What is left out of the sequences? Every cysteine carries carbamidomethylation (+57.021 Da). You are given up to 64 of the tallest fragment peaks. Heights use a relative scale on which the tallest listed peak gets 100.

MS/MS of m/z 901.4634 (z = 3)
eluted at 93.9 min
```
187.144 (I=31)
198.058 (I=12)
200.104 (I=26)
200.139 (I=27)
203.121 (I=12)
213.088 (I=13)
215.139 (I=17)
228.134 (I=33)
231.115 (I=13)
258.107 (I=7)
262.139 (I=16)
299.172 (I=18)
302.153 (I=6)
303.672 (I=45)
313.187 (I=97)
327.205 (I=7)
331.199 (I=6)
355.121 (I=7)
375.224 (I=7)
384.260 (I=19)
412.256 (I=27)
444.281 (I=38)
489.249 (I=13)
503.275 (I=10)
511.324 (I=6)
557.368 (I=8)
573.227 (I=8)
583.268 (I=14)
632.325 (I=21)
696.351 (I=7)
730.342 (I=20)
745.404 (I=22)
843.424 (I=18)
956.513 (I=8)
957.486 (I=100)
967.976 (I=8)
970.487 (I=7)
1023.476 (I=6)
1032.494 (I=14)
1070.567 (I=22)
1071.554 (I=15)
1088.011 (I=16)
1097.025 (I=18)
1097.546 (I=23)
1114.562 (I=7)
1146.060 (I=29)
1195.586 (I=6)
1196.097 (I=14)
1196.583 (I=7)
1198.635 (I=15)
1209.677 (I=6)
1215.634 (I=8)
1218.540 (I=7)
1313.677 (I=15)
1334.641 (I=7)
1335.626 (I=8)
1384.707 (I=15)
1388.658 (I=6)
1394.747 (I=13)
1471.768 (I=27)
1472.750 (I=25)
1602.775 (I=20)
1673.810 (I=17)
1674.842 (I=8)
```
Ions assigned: 262.139: y2, 375.224: y3, 503.275: y4, 632.325: y5, 745.404: y6, 957.486: y8, 1070.567: y9, 1313.677: y11, 1384.707: y12, 1471.768: y13, 1602.775: y14, 1673.810: y15, 967.976: y17 2+, 1032.494: y18 2+, 1146.060: y20 2+, 1195.586: y21 2+, 313.187: b3, 412.256: b4, 511.324: b5, 843.424: y7-NH3, 1023.476: y18-H2O 2+, 1088.011: y19-NH3 2+, 970.487: b18-H2O 2+, 384.260: a4, 200.104: int AQ, 200.139: int QV-CO, 213.088: int PD, 228.134: int QV, 258.107: int QE, 299.172: int AQV, 583.268: int PDIEQ, 696.351: int PDIEQI, 1196.097: y21 2+ 13C
Proposed sequence: LAQVVQENFAMSADKLPDIEQIDK (confidence 99%)
Intensity explained: 62%; Taxon: Streptococcus mutans; Order not shown by the fragments: L1-Q3, N8-F9, D14-K15, P17-D18, D23-K24

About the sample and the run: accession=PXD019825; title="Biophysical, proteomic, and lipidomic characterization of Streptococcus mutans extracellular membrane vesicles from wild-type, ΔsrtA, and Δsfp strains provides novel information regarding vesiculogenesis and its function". Species of origin: Streptococcus mutans serotype C. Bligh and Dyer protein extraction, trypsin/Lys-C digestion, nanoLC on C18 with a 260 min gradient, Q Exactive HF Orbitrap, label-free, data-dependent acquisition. Conditions of this sample: material: cytoplasmic membrane; medium: Terleckyj defined medium; genotype: wild type. The proteins were cleaved with trypsin. Mass spectrometer used: Q Exactive HF.